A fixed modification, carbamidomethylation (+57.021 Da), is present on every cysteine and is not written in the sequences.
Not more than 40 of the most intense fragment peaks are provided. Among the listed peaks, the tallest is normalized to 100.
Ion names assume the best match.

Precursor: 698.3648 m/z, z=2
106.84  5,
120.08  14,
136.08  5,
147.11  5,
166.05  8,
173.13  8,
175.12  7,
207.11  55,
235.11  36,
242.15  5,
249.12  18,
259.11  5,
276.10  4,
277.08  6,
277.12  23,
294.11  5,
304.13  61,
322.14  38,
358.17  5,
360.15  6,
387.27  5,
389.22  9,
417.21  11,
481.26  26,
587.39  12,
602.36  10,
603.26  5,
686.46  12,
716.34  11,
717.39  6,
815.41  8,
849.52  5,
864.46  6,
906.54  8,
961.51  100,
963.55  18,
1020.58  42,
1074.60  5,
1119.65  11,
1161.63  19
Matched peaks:
| m/z | ion |
|---|---|
| 147.11 | y1 |
| 602.36 | y5 |
| 717.39 | y6 |
| 864.46 | y7 |
| 961.51 | y8 |
| 481.26 | y8(2+) |
| 1074.60 | y9 |
| 1161.63 | y10 |
| 235.11 | b2 |
| 322.14 | b3 |
| 304.13 | b3-18 |
| 417.21 | b4-18 |
| 207.11 | a2 |
| 360.15 | PFD internal |
| 603.26 | PFDGW internal |
| 716.34 | PFDGWL internal |
| 120.08 | immonium F |
Match: SFSLPFDGWLVK - fairly confident
Modified residues: none
Theoretical neutral mass: 1394.7234 Da
Share of listed intensity explained: 64%

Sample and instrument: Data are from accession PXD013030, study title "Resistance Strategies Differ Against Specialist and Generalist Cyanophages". Sample details: organism: Synechococcus; treatment: uninfected. Protease used: trypsin. Acquisition details: instrument Q Exactive, fragmentation HCD.